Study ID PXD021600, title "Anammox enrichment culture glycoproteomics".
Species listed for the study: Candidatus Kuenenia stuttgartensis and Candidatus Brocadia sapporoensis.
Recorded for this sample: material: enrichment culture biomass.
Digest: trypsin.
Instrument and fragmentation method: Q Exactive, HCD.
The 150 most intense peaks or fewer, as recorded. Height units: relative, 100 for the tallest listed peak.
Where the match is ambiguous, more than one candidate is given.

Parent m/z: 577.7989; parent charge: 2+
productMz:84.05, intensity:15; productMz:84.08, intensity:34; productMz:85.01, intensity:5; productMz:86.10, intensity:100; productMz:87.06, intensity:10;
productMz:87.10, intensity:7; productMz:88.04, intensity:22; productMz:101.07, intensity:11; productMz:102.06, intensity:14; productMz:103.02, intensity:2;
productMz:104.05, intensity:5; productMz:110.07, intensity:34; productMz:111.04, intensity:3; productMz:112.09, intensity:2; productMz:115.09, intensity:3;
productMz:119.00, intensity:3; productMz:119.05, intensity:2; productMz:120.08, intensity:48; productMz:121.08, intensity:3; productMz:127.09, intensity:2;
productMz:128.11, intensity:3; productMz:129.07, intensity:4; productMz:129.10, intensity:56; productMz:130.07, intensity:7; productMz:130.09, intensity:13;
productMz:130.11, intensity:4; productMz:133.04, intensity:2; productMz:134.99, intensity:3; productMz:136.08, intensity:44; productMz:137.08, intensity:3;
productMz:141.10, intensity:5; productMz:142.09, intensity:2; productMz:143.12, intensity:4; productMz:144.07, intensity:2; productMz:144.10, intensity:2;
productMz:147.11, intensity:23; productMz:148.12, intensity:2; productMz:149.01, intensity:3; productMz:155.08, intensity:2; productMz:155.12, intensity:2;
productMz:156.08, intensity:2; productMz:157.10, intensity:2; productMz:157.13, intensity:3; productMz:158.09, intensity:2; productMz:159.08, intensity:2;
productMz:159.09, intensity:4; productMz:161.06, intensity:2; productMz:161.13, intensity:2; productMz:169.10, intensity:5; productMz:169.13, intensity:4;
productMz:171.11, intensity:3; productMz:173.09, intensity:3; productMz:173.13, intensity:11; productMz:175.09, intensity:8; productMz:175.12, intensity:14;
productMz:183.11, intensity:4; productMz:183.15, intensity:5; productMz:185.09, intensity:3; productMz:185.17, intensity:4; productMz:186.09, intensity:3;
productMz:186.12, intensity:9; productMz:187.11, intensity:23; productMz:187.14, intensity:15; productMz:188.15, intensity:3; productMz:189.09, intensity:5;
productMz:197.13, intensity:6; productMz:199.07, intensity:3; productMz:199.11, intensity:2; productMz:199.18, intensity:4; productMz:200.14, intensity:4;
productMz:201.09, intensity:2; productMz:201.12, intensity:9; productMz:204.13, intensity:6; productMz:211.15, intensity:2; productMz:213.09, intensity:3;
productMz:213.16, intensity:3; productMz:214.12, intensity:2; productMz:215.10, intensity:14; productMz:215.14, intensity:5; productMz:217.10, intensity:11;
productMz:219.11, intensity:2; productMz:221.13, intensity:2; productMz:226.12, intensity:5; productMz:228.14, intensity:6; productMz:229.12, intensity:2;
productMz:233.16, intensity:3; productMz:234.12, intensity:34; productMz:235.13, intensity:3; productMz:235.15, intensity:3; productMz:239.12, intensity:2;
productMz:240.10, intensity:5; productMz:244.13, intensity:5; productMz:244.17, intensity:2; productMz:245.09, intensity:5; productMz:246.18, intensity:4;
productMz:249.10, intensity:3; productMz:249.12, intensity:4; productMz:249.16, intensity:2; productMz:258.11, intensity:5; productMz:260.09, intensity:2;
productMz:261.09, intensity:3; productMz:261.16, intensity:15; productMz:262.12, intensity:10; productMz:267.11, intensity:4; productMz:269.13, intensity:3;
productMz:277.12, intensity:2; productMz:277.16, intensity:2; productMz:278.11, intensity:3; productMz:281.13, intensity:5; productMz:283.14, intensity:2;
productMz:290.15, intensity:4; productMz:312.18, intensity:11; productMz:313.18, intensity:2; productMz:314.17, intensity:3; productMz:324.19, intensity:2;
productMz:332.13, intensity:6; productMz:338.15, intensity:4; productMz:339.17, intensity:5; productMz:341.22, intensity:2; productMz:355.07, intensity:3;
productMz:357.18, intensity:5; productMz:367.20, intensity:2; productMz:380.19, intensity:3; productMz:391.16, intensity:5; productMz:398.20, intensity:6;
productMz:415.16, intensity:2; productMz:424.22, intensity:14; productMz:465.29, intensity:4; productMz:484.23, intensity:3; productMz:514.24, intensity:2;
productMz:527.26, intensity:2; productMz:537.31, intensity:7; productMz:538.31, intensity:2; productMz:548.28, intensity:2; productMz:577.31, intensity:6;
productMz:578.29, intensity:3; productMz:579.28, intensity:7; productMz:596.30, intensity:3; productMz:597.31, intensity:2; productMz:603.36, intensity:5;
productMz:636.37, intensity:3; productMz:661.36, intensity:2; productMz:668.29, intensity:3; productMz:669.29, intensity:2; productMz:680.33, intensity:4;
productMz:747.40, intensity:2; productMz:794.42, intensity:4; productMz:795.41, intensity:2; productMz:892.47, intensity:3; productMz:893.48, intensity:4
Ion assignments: y1 at 147.11 | y2 at 261.16 | y3 at 424.22 | y4 at 537.31 | y5 at 636.37 | y7 at 893.48 | b2 at 262.12 | b3 at 391.16 | y1-18 at 129.10 | y1-17 at 130.09 | y2-17 at 244.13 | y6-17 at 747.40 | b2-17 at 245.09 | a1 at 87.06 | a2 at 234.12 | internal EQV-18 at 339.17 | internal QVI at 341.22 | internal EQV at 357.18 | immonium E-18 at 84.05 | immonium K-17 at 84.08 | immonium L/I at 86.10 | immonium Q at 101.07 | immonium E at 102.06 | immonium F at 120.08 | immonium Y at 136.08 | immonium L/I 13C at 87.10 | immonium F 13C at 121.08 | y1-18 13C at 130.11 | immonium Y 13C at 137.08 | y1 13C at 148.12 | a2 13C at 235.13 | y4 13C at 538.31
First choice: NFEQVIYNK [99%]
Modified residues: none
Theoretical neutral mass: 1153.5768 Da
Matched intensity: 49%
Bonds covered: 7 of 8
From protein: Protein argonaute (KSMBR1_2047, Q1PV30)
Residues: 526-534
Species: Kuenenia stuttgartiensis
Measured neutral mass: 1153.583 Da